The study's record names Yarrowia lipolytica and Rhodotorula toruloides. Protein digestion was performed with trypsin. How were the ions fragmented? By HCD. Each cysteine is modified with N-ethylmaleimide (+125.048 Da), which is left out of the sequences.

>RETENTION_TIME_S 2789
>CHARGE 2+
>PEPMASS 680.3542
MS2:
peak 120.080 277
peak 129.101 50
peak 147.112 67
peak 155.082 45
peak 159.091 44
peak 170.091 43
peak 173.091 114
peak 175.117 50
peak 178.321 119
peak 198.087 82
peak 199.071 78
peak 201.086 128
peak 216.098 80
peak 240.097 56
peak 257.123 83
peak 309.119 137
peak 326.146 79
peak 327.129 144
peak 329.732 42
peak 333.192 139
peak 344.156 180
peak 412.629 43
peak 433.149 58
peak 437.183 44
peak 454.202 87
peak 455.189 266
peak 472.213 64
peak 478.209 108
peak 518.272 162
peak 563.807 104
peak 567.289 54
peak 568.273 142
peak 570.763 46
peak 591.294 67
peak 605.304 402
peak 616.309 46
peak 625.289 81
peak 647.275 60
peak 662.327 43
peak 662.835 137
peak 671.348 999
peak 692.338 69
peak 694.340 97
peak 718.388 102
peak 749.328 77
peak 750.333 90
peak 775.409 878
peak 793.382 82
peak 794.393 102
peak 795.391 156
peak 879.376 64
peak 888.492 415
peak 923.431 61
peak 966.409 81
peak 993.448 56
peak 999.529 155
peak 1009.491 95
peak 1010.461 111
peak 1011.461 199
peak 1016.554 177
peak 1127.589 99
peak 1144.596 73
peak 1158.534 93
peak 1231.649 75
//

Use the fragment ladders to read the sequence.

Neutral mass 1358.694 Da (precursor m/z 680.3542, 2+).

The y ladder begins at 19.018 (water plus a proton) and is read from the C-terminus:
y1 147.112: +128.094 = K
y2 333.192: +186.080 = W
y4 518.272: +185.080 = possibly A + N, or G + Q (order not shown)
y5 605.304: +87.032 = S
y6 718.388: +113.084 = L/I
y7 775.409: +57.021 = G
y8 888.492: +113.083 = L/I
y9 1016.554: +128.062 = Q
y11 1231.649: +215.095 = possibly N + T, or Q + S (order not shown)
Whole peptide (MH+) minus the last y ion: 128.05 = Q

b-ion ladder, read starting at the N-terminus, from a single proton (1.007):
b2 216.098: +215.091 = possibly N + T, or Q + S (order not shown)
b3 344.156: +128.058 = Q
b4 472.213: +128.057 = Q

b 216.098 plus y 1231.649 differs from the neutral mass plus two protons by 87.04 = S

That gives QSQQLGLS[gap 185.080]WK; these steps do not settle the rest. L = Leu or Ile.

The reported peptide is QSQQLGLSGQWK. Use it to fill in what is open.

185.080: GQ, 185.080 by calculation
The peptide's calculated mass is 1358.694 Da.

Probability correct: 99%
Interpreted peaks: 129.101 = y(1)-H2O; 147.112 = y(1); 159.091 = imm. W; 198.087 = b(2)-H2O; 199.071 = b(2)-NH3; 216.098 = b(2); 257.123 = internal QQ; 326.146 = b(3)-H2O; 327.129 = b(3)-NH3; 333.192 = y(2); 344.156 = b(3); 454.202 = b(4)-H2O; 455.189 = b(4)-NH3; 472.213 = b(4); 518.272 = y(4); 563.807 = y(10)-H2O(2+); 567.289 = b(5)-H2O; 568.273 = b(5)-NH3; 605.304 = y(5); 625.289 = b(6)-NH3; 671.348 = precursor-H2O(2+); 718.388 = y(6); 775.409 = y(7); 888.492 = y(8); 999.529 = y(9)-NH3; 1016.554 = y(9); 1127.589 = y(10)-NH3; 1231.649 = y(11)